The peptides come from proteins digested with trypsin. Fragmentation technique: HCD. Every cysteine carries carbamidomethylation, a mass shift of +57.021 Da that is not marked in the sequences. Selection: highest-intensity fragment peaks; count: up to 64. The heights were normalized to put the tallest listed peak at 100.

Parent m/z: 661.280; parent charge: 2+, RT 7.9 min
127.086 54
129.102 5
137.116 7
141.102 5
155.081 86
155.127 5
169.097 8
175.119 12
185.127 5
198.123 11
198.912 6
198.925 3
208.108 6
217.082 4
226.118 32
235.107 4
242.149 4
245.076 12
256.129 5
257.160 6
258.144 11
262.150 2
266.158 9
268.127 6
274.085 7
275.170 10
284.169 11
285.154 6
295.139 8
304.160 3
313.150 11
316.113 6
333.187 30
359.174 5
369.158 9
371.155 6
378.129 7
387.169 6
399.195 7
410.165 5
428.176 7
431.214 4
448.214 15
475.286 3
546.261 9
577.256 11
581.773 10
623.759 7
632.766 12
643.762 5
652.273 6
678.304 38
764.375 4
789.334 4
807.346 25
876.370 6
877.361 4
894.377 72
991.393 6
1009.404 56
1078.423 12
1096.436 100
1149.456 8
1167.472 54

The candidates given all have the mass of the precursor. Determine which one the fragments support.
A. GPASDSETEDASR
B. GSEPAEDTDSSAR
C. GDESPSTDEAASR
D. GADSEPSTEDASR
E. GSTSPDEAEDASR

A; GPASDSETEDASR. Matching b and y ions: 16 for A, 4 for B, 4 for C, 7 for D and 6 for E.

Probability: 99%
Fragment matches: [(1096.436, "y10"), (155.081, "b2"), (894.377, "y8"), (1009.404, "y9"), (1167.472, "y11"), (127.086, "a2"), (678.304, "y6"), (226.118, "b3"), (333.187, "y3"), (807.346, "y7"), (448.214, "y4"), (1078.423, "y10-H2O"), (245.076, "ED internal"), (632.766, "y12^2"), (175.119, "y1"), (577.256, "y5"), (313.150, "b4"), (198.123, "a3"), (295.139, "b4-H2O"), (169.097, "PA internal"), (1149.456, "y11-H2O"), (428.176, "b5"), (623.759, "y12-H2O^2"), (285.154, "a4"), (652.273, "parent-H2O^2"), (876.370, "y8-H2O"), (371.155, "PASD internal"), (316.113, "EDA internal"), (991.393, "y9-H2O"), (208.108, "b3-H2O"), (410.165, "b5-H2O"), (256.129, "PAS internal"), (141.102, "PA-CO internal"), (789.334, "y7-H2O"), (217.082, "SE internal"), (262.150, "y2")]